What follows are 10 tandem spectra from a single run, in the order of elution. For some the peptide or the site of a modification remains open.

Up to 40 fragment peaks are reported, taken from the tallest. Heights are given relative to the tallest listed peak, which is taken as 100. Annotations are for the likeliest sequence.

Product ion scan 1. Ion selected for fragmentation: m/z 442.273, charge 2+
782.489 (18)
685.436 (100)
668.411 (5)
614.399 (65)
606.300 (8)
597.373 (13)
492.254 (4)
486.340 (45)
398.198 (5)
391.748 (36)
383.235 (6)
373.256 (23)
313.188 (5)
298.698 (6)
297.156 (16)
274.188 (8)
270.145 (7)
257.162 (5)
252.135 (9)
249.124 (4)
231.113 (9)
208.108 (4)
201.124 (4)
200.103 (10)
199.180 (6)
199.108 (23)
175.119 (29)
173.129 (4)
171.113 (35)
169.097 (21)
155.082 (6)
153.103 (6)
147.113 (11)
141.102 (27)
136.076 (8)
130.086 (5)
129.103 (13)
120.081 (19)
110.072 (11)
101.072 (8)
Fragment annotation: y(1) +R = 175.119, y(2) +V = 274.188, y(3) +V = 373.256, y(4) +I = 486.340, y(5) +Q = 614.399, y(6) +A = 685.436, y(7) +P = 782.489, y(7)^2+ = 391.748, b(2) +TP = 199.108, b(3) +A = 270.145, y(2)-NH3 = 257.162, y(5)-NH3 = 597.373, y(6)-NH3 = 668.411, y(7)-NH3^2+ = 383.235, b(3)-H2O = 252.135, a(2) = 171.113, int PA-CO = 141.102, int PA = 169.097, int AQ = 200.103, int PAQ = 297.156, int AQI = 313.188, imm. Q = 101.072
Suggested sequence: TPAQIVVR
Certainty: confident
Other candidates: none in contention

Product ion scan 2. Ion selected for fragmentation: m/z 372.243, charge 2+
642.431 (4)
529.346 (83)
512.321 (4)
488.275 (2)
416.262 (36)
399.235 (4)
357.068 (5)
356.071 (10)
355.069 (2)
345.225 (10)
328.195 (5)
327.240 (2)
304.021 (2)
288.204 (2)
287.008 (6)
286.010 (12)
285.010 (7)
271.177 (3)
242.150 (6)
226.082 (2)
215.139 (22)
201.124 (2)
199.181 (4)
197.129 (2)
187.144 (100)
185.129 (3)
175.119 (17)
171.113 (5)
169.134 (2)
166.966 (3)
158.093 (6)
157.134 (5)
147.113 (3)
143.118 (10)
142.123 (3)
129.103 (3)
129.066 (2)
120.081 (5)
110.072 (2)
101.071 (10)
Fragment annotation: y(1) +R = 175.119, y(2) +L = 288.204, y(3) +G = 345.225, y(4) +A = 416.262, y(5) +L = 529.346, y(6) +L = 642.431, b(2) +TL = 215.139, y(1)-NH3 = 158.093, y(2)-NH3 = 271.177, y(3)-NH3 = 328.195, y(4)-NH3 = 399.235, y(5)-NH3 = 512.321, b(2)-H2O = 197.129, a(2) = 187.144, int AG-CO = 101.071, int AG = 129.066, int GL-CO = 143.118, int LA-CO = 157.134, int GL = 171.113, int LA = 185.129, int LAG = 242.150
Suggested sequence: TLLAGLR
Certainty: tentative
Other candidates: TLLAGIR (tentative)
The I/L forms fit the peaks equally well.

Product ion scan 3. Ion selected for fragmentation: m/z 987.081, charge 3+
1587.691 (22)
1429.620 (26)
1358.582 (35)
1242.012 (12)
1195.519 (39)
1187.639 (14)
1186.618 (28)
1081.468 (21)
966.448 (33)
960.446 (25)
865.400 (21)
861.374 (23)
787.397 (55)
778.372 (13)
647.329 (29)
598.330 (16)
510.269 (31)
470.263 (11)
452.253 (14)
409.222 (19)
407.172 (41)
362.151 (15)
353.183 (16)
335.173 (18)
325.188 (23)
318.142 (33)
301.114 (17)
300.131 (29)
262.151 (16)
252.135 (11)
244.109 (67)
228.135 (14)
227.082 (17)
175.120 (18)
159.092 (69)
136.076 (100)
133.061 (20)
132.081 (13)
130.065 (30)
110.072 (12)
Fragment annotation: y(1) +R = 175.120, y(2) +S = 262.151, y(3) +F = 409.222, y(4) +T = 510.269, y(5) +H = 647.329, y(6) +M = 778.372, y(7) +S = 865.400, y(8) +T = 966.448, y(9) +D = 1081.468, y(10) +N = 1195.519, y(11) +Y = 1358.582, y(12) +A = 1429.620, y(14) +GT = 1587.691, b(2) +WG = 244.109, b(3) +Y = 407.172, imm. H = 110.072, imm. Y = 136.076, imm. W = 159.092
Suggested sequence: WGYATGDDTGYNAGTAYNDTSMHTFSR
Certainty: confident
Other candidates: none in contention

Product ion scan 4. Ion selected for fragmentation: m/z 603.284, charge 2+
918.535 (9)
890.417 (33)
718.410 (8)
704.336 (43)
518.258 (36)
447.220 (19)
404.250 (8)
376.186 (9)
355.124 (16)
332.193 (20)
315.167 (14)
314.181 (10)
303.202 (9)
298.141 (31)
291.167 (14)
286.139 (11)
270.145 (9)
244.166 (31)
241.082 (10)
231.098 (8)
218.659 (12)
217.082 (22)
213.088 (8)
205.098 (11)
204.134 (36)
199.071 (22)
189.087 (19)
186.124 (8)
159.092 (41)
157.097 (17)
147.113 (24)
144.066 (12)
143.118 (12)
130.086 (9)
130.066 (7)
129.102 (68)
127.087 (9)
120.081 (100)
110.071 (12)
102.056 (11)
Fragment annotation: y(1) +K = 147.113, y(2) +G = 204.134, y(3) +Q = 332.193, y(4) +D = 447.220, y(5) +A = 518.258, y(6) +W = 704.336, y(7) +W = 890.417, b(2) +DT = 217.082, y(1)-H2O = 129.102, y(1)-NH3 = 130.086, y(2)-H2O = 186.124, y(3)-H2O = 314.181, y(3)-NH3 = 315.167, b(2)-H2O = 199.071, b(3)-H2O = 298.141, a(2) = 189.087, imm. W = 159.092
Suggested sequence: DTVWWADQGK
Certainty: confident
Other candidates: none in contention

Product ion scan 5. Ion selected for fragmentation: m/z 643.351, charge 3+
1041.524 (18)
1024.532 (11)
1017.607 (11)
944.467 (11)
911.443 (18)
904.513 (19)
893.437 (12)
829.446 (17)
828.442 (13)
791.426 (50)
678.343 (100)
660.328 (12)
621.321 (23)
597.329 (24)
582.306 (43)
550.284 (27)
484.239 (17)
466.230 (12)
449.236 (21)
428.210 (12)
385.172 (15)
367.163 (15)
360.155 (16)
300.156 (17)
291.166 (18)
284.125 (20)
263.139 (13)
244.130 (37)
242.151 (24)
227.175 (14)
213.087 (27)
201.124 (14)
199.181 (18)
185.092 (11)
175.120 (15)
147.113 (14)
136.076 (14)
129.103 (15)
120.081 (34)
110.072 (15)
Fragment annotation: y(1) +K = 147.113, y(3) +SG = 291.166, y(5) +GT = 449.236, y(6) +T = 550.284, y(7) +A = 621.321, y(8) +G = 678.343, y(9) +I = 791.426, y(10) +I = 904.513, b(3) +ADL = 300.156, b(4) +Q = 428.210, b(9) = 911.443, b(10) +L = 1024.532, y(1)-H2O = 129.103, y(8)-H2O = 660.328, b(9)-H2O = 893.437, int LI-CO = 199.181, int TV = 201.124, int LI = 227.175, int LQ = 242.151, int PGE = 284.125, int PGET = 385.172, int PGETV = 484.239, int PGETVL = 597.329
Suggested sequence: ADLQPGETVLIIGATGTSGK
Certainty: confident
Other candidates: none in contention

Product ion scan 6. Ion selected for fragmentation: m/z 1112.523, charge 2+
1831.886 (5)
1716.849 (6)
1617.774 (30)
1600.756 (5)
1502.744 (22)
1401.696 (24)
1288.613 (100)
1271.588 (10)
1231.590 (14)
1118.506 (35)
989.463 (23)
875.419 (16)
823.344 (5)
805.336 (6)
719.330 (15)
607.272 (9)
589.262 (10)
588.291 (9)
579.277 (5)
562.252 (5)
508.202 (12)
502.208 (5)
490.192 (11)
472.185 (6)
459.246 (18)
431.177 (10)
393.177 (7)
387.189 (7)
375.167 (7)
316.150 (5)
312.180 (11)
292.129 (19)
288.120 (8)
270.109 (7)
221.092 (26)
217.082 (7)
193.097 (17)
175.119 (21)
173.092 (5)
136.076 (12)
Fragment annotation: y(1) +R = 175.119, y(2) +H = 312.180, y(3) +F = 459.246, y(4) +E = 588.291, y(5) +M = 719.330, y(7) +GV = 875.419, y(8) +N = 989.463, y(9) +E = 1118.506, y(10) +I = 1231.590, y(11) +G = 1288.613, y(12) +I = 1401.696, y(13) +T = 1502.744, y(14) +D = 1617.774, y(15) +V = 1716.849, b(2) +GY = 221.092, b(3) +A = 292.129, b(4) +T = 393.177, b(5) +D = 508.202, b(6) +V = 607.272, b(8) +DT = 823.344, y(11)-NH3 = 1271.588, y(14)-NH3 = 1600.756, b(4)-H2O = 375.167, b(5)-H2O = 490.192, b(6)-H2O = 589.262, b(8)-H2O = 805.336, a(2) = 193.097, a(6) = 579.277, int AT = 173.092, int TD = 217.082, int ATD-H2O = 270.109, int ATD = 288.120, int TDV = 316.150, int ATDV = 387.189, int TDVD = 431.177, imm. Y = 136.076
Suggested sequence: GYATDVDTIGIENGVMEFHR
Certainty: confident
Other candidates: none in contention

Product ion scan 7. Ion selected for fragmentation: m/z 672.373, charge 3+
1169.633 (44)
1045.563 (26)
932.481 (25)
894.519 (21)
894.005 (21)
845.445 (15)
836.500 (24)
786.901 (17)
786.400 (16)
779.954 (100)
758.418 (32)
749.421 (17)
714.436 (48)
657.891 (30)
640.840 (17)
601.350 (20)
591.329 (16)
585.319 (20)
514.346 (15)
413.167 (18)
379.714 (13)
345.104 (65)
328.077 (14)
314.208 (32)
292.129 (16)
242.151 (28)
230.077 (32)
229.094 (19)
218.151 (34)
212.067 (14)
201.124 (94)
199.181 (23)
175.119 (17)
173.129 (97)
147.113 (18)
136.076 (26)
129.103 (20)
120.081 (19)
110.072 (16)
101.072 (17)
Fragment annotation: y(1) +K = 147.113, y(2) +A = 218.151, y(7) = 749.421, y(11) = 1169.633, y(11)^2+ = 585.319, b(2) +SL = 201.124, b(3) +L = 314.208, y(1)-H2O = 129.103, y(12)-NH3^2+ = 640.840, y(14)-NH3^2+ = 786.400, a(2) = 173.129, int PSHVAV = 591.329, imm. Q = 101.072, imm. H = 110.072, imm. F = 120.081, imm. Y = 136.076, y(14)-NH3^2+ 13C = 786.901
Suggested sequence: SLLLQYQPSHVAVVFDAK
Certainty: fairly confident
Other candidates: none in contention

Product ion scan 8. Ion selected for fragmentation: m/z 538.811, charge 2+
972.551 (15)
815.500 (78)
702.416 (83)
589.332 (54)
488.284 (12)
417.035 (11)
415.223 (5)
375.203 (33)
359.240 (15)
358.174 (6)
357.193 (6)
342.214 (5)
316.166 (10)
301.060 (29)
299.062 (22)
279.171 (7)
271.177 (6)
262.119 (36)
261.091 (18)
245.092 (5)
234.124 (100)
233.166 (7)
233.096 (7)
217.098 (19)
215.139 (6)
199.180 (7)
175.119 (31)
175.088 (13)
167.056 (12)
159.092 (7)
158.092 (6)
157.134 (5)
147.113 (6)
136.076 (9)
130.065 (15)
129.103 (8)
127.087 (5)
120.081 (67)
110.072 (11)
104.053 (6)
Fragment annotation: y(1) +R = 175.119, y(3) +AL = 359.240, y(6) +LTE = 702.416, y(7) +L = 815.500, b(2) +NF = 262.119, b(3) +L = 375.203, b(4) +L = 488.284, b(5) +T = 589.332, y(1)-NH3 = 158.092, y(2)-NH3 = 271.177, y(3)-NH3 = 342.214, b(2)-NH3 = 245.092, b(3)-H2O = 357.193, b(3)-NH3 = 358.174, a(2) = 234.124, int LT = 215.139, int LTEA = 415.223, imm. F = 120.081
Suggested sequence: NFLLTEALR
Certainty: confident
Other candidates: none in contention

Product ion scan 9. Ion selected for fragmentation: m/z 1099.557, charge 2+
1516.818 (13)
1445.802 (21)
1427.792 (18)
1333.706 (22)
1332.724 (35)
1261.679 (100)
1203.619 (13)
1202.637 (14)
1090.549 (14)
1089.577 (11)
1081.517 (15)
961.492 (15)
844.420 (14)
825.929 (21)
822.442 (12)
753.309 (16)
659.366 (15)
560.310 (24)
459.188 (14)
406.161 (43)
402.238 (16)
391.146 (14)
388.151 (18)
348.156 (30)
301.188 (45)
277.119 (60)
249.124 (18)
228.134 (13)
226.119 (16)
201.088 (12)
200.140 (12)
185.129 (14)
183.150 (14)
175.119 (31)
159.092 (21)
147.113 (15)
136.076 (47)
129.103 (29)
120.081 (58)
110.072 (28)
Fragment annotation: y(1) +K = 147.113, y(3) +PG = 301.188, y(4) +T = 402.238, y(6) +SA = 560.310, y(7) +V = 659.366, y(8) +Y = 822.442, y(12) = 1261.679, y(13) +A = 1332.724, y(14) +L = 1445.802, y(15) +A = 1516.818, y(18)^2+ +EFE = 961.492, b(2) +FE = 277.119, b(3) +E = 406.161, b(6) +FEA = 753.309, y(1)-H2O = 129.103, y(14)-H2O = 1427.792, b(3)-H2O = 388.151, a(2) = 249.124, precursor-H2O^2+ = 1090.549, int AL = 185.129, int EA = 201.088, int PQ = 226.119, int FEA = 348.156, imm. F = 120.081, imm. Y = 136.076
Suggested sequence: FEEFEALAPQTIYVSATPGK
Certainty: confident
Other candidates: none in contention

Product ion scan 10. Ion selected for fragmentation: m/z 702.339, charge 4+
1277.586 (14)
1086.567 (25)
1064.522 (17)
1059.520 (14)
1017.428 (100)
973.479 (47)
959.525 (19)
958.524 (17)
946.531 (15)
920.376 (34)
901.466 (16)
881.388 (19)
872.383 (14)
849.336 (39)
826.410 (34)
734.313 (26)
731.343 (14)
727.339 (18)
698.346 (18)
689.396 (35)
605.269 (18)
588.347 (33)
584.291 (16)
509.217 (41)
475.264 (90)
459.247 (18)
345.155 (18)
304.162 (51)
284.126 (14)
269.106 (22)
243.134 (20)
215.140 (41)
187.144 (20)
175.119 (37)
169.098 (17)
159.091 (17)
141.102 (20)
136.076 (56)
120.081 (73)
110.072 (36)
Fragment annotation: y(1) +R = 175.119, y(3) +FH = 459.247, y(7) = 901.466, y(8) +Y = 1064.522, b(2) +AP = 169.098, b(7) = 698.346, b(10) +FVD = 1059.520, a(2) = 141.102, imm. H = 110.072, imm. F = 120.081, imm. Y = 136.076
Suggested sequence: APVSTQNFVDYVNSGYYNNTIFHR
Certainty: fairly confident
Other candidates: none in contention

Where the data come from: enzyme=trypsin. These spectra were measured on Q Exactive.